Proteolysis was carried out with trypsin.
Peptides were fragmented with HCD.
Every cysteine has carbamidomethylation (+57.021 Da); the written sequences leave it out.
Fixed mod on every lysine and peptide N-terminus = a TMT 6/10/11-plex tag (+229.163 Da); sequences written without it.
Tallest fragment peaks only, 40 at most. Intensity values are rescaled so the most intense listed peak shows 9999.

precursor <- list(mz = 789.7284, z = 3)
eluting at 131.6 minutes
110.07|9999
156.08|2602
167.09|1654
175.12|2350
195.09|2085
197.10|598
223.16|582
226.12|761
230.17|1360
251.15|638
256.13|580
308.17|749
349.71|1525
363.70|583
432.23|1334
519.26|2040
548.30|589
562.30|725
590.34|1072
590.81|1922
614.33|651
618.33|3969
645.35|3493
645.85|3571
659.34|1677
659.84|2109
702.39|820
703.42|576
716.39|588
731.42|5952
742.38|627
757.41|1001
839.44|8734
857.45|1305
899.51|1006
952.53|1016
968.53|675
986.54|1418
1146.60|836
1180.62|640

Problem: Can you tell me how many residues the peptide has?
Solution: Residue count: 20.

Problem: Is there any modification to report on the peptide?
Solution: Yes, this peptide has phosphorylation on S17.

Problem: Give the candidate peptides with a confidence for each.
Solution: SDSVLPASHGHLPQAGS(ph)LER [99%]

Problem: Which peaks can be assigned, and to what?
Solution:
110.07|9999 imm. H
156.08|2602 none
167.09|1654 HG-CO internal
175.12|2350 y1
195.09|2085 HG internal
197.10|598 none
223.16|582 HL-CO internal
226.12|761 PQ internal
230.17|1360 whole tag
251.15|638 HL internal
256.13|580 PAS internal
308.17|749 GHL internal
349.71|1525 none
363.70|583 none
432.23|1334 b2
519.26|2040 b3
548.30|589 none
562.30|725 b9²⁺
590.34|1072 a4
590.81|1922 b10²⁺
614.33|651 y6-H3PO4
618.33|3969 b4
645.35|3493 none
645.85|3571 none
659.34|1677 b11²⁺
659.84|2109 b11²⁺ isotope
702.39|820 none
703.42|576 a5
716.39|588 none
731.42|5952 b5
742.38|627 y7-H3PO4
757.41|1001 none
839.44|8734 y8-H3PO4
857.45|1305 none
899.51|1006 b7
952.53|1016 y9-H3PO4
968.53|675 b8-H2O
986.54|1418 b8
1146.60|836 y11-H3PO4
1180.62|640 b10

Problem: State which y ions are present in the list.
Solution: y1.

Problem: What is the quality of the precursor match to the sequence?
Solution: Calculation gives m/z 789.7267, hence an error of +2.1 ppm.

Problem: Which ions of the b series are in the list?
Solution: b2, b3, b4, b5, b7, b8, b9, b10 and b11.

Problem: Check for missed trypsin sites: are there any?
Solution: No missed sites.